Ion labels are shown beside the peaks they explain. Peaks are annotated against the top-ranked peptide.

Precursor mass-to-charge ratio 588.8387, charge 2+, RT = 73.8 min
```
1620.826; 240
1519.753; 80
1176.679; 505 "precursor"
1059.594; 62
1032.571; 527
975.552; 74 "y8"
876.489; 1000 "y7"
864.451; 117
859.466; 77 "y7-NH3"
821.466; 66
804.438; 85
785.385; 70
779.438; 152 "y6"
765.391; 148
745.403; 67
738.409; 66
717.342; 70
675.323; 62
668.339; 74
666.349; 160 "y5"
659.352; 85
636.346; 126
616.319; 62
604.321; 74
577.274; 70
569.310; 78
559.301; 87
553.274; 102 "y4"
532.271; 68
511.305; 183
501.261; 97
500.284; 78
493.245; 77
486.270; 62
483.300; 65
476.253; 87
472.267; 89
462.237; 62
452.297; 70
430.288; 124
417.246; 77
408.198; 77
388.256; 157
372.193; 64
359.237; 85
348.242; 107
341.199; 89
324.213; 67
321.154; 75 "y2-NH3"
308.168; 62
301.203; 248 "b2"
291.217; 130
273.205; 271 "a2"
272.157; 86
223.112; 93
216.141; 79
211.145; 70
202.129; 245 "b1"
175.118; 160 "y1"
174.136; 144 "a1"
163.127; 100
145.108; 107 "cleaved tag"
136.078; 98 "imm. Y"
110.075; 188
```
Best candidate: [+144.1021]-GVPLIQSYR [confident]
Theoretical neutral mass: 1175.6784 Da | Precursor error: -13.2 ppm | Matched intensity: 41% | Bond coverage: 6 of 8

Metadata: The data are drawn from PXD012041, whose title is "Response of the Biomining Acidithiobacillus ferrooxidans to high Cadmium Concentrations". In terms of species, the sample is from Acidithiobacillus ferrooxidans ATCC 53993. Conditions of this sample: strain: ATCC 53993; material: cells; itraq mix: control (114), adapted to 100 mM CdSO4 (115), 60 min shock in 75 mM CdSO4 (116). Proteins were cut into peptides with trypsin. Data acquired on TripleTOF 5600.